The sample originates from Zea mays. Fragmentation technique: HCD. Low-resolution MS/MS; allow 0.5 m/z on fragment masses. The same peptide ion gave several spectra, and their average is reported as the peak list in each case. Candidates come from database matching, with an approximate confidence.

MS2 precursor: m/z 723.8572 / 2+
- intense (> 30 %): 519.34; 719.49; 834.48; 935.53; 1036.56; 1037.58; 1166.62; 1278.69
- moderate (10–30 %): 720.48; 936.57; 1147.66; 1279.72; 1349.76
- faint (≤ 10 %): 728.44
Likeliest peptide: PALETTDAEVASSR
How sure: 0.99
Elemental formula: C59H99N17O25
Monoisotopic mass: 1445.6998 Da
Residues whose order the peaks leave open: L3-E4, A8-E9, V10-R14
Fragment assignments: y5 (519.34), y7 (719.49), y7 isotope (720.48), b7 (728.44), y8 (834.48), y9 (935.53), y9 isotope (936.57), y10 (1036.56), y10 isotope (1037.58), y11-H2O (1147.66), y12 (1278.69), y12 isotope (1279.72), y13 (1349.76)